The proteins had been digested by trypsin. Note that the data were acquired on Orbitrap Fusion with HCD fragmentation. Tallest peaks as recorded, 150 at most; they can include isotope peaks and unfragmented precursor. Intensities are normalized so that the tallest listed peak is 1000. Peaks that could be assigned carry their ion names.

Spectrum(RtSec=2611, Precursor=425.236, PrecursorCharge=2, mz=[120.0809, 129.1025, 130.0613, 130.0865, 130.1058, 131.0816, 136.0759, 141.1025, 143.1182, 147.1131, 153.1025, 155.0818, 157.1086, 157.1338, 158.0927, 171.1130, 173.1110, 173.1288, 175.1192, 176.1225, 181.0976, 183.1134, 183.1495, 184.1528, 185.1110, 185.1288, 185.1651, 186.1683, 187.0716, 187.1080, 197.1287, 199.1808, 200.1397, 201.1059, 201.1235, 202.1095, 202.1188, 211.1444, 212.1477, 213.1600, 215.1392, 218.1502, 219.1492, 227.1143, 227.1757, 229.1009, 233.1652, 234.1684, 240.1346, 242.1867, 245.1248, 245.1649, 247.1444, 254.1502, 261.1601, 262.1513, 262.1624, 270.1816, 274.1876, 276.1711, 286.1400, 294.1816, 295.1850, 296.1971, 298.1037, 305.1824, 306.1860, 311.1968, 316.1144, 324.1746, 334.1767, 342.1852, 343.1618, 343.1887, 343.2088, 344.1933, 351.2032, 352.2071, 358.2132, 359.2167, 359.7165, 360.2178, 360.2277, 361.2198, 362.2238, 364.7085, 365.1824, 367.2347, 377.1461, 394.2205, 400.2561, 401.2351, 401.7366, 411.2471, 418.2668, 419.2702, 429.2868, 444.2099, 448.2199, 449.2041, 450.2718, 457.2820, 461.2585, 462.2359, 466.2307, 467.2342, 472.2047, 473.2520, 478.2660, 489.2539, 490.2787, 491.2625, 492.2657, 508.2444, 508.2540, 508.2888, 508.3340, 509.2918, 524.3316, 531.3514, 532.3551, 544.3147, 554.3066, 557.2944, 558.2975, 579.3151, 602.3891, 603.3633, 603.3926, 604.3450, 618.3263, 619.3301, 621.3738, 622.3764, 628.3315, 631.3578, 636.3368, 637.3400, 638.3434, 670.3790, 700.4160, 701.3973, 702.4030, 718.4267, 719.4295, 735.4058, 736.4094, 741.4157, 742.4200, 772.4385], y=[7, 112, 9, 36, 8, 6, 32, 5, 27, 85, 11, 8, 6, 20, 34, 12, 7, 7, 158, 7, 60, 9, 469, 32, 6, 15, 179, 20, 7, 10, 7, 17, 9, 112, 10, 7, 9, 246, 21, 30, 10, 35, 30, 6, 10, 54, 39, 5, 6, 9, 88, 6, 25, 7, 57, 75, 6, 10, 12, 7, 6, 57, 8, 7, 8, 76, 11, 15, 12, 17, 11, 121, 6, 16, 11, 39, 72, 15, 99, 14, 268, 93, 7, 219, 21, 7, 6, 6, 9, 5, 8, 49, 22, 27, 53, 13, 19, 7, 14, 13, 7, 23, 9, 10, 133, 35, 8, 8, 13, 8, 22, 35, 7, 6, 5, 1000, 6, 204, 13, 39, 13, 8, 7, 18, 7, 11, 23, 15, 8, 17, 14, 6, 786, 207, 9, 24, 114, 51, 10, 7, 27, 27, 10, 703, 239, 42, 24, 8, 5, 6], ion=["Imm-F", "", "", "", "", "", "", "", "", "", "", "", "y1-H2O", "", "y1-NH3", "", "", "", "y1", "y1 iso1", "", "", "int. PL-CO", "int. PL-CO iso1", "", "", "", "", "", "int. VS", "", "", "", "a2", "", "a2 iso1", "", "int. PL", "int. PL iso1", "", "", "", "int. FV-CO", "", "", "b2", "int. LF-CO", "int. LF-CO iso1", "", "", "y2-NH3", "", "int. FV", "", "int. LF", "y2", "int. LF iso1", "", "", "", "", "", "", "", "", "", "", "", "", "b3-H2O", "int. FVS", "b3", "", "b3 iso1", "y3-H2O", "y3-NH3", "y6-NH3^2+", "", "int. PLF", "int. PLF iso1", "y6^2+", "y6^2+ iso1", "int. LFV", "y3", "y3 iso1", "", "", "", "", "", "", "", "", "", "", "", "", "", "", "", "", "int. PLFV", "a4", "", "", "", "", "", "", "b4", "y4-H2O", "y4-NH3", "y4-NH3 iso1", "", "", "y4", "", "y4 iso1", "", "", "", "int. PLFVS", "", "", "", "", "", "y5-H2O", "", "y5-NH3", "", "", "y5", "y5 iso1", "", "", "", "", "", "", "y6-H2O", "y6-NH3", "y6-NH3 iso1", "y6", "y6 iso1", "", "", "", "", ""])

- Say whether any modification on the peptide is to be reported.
  No, nothing to report.

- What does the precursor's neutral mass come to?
  Neutral mass: 848.457 Da; formula: (m/z − 1.00728) × 2.

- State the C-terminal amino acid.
  Arginine, symbol R.

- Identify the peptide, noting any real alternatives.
  MPLFVSR
Confidence: 99%
Alternative assignments: none
Apparently also in the isolation window: LKEGELALLSAK, charge 3, m/z 424.59; its peaks: y1 (147.1131); y2 (218.1502); b2 (242.1867); y3 (305.1824); y4 (418.2668); y5 (531.3514); b5 (557.2944); y6 (602.3891); b6 (670.3790); b7 (741.4157)